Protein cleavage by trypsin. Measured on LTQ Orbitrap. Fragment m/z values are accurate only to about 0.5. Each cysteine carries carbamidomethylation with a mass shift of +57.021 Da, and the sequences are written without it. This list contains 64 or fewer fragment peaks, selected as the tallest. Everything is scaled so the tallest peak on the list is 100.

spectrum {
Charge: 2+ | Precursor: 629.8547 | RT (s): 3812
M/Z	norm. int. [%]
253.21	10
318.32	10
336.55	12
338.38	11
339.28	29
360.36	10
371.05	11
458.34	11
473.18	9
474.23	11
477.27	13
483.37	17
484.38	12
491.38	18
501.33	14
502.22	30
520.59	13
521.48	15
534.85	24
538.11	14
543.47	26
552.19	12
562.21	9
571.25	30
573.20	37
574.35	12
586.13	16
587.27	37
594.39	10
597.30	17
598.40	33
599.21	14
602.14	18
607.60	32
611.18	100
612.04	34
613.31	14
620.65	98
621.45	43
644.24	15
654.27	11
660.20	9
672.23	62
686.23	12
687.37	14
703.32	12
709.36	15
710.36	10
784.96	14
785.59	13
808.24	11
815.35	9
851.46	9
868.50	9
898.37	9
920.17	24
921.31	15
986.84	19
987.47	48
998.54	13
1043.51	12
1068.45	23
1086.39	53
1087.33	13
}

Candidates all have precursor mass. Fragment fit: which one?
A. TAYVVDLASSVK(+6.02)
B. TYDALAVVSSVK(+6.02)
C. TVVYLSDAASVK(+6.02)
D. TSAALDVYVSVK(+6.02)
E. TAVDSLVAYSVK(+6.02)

The answer is E, TAVDSLVAYSVK(+6.02). For the b and y ions, the match counts are 5 for A, 3 for B, 2 for C, 3 for D and 13 for E.

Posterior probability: 0.99
Ions assigned:
339.28 → y_3
474.23 → b_5
502.22 → y_4
573.20 → y_5
574.35 → y_5 iso1
587.27 → b_6
620.65 → prec-H2O++
654.27 → y_6-H2O
672.23 → y_6
686.23 → b_7
785.59 → y_7
987.47 → y_9
1086.39 → y_10
1087.33 → y_10 iso1